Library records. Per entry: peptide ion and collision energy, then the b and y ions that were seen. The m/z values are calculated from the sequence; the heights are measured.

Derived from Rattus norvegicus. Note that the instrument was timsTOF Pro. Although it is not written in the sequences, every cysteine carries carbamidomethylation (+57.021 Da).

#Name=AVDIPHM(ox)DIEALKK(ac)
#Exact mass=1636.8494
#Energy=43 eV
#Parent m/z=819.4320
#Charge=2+
286.140 = 100 <b3>
317.218 = 31 <y2>
399.224 = 82 <b4>
430.302 = 43 <y3>
496.277 = 33 <b5>
501.340 = 44 <y4>
630.382 = 43 <y5>
633.336 = 37 <b6>
743.466 = 29 <y6>
780.371 = 26 <b7>
858.493 = 34 <y7>
895.398 = 30 <b8>
1005.529 = 40 <y8>
1008.482 = 37 <b9>
1137.525 = 25 <b10>
1142.587 = 19 <y9>
1208.562 = 23 <b11>
1239.640 = 32 <y10>
1321.646 = 36 <b12>
1467.751 = 24 <y12>

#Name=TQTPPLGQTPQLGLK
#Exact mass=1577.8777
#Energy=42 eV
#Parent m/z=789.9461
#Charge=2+
230.114 = 87 <b2>
317.218 = 53 <y3>
331.161 = 56 <b3>
428.214 = 44 <b4>
558.361 = 51 <y5>
638.351 = 56 <b6>
655.414 = 100 <y6>
695.372 = 37 <b7>
756.461 = 33 <y7>
884.520 = 35 <y8>
941.541 = 45 <y9>
1021.531 = 46 <b10>
1054.625 = 16 <y10>
1151.678 = 15 <y11>
1248.731 = 64 <y12>
1349.779 = 71 <y13>

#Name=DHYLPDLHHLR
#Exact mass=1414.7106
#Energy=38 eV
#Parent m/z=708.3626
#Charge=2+
253.093 = 70 <b2>
416.156 = 100 <b3>
425.262 = 31 <y3>
529.241 = 78 <b4>
675.405 = 19 <y5>
790.432 = 37 <y6>
887.485 = 58 <y7>
991.463 = 28 <b8>
1000.569 = 65 <y8>
1163.632 = 68 <y9>

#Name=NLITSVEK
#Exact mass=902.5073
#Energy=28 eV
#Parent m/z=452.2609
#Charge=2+
276.155 = 56 <y2>
375.224 = 39 <y3>
462.256 = 60 <y4>
529.298 = 62 <b5>
563.304 = 62 <y5>
676.388 = 100 <y6>
789.472 = 43 <y7>

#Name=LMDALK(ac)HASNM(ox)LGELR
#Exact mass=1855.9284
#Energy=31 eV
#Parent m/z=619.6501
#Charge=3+
360.159 = 37 <b3>
417.246 = 35 <y3>
431.196 = 29 <b4>
474.267 = 56 <y4>
505.260 = 49 <b9++>
562.282 = 29 <b10++>
572.282 = 50 <y10++>
587.351 = 68 <y5>
635.800 = 53 <b11++>
657.335 = 67 <y11++>
713.877 = 27 <y12++>
714.385 = 25 <b6>
734.387 = 28 <y6>
749.396 = 40 <y13++>
806.909 = 100 <y14++>
848.429 = 25 <y7>
851.444 = 39 <b7>
872.429 = 46 <y15++>
935.461 = 5 <y8>
1006.499 = 24 <y9>
1143.557 = 40 <y10>

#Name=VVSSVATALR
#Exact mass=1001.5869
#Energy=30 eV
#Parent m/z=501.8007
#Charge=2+
531.325 = 43 <y5>
630.393 = 73 <y6>
717.425 = 100 <y7>
804.457 = 62 <y8>
903.526 = 33 <y9>

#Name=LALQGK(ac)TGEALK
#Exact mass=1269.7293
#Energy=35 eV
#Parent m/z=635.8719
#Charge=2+
298.213 = 16 <b3>
331.234 = 20 <y3>
426.271 = 14 <b4>
460.277 = 12 <y4>
483.293 = 18 <b5>
517.298 = 32 <y5>
618.346 = 42 <y6>
653.398 = 11 <b6>
754.446 = 11 <b7>
788.451 = 28 <y7>
845.473 = 100 <y8>
940.510 = 12 <b9>
973.531 = 34 <y9>
1011.547 = 12 <b10>
1086.615 = 11 <y10>
1157.652 = 18 <y11>

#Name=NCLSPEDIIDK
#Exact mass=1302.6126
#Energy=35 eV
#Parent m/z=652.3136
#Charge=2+
275.081 = 19 <b2>
375.224 = 100 <y3>
388.165 = 68 <b3>
732.377 = 60 <y6>
829.430 = 85 <y7>
916.462 = 58 <y8>
1029.546 = 39 <y9>

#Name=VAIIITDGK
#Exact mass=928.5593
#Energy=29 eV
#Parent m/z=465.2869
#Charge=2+
284.197 = 24 <b3>
319.161 = 39 <y3>
397.281 = 22 <b4>
420.209 = 42 <y4>
533.293 = 62 <y5>
646.377 = 100 <y6>
759.461 = 16 <y7>
830.498 = 42 <y8>

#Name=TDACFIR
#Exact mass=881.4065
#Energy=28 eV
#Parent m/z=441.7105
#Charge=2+
217.082 = 26 <b2>
288.203 = 9 <y2>
435.271 = 35 <y3>
448.150 = 19 <b4>
595.302 = 51 <y4>
666.339 = 100 <y5>
781.366 = 38 <y6>

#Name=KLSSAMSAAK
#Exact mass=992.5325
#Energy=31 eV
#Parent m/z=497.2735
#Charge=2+
218.150 = 5 <y2>
242.186 = 4 <b2>
289.187 = 5 <y3>
329.218 = 2 <b3>
376.219 = 12 <y4>
416.250 = 2 <b4>
487.287 = 2 <b5>
507.260 = 11 <y5>
578.297 = 12 <y6>
618.328 = 6 <b6>
665.329 = 22 <y7>
705.360 = 7 <b7>
752.361 = 100 <y8>
776.397 = 13 <b8>
847.434 = 10 <b9>
865.445 = 51 <y9>

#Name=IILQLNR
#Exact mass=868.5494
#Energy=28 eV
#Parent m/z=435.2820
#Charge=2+
289.162 = 17 <y2>
402.246 = 16 <y3>
468.318 = 10 <b4>
530.305 = 24 <y4>
581.402 = 6 <b5>
643.389 = 100 <y5>
756.473 = 11 <y6>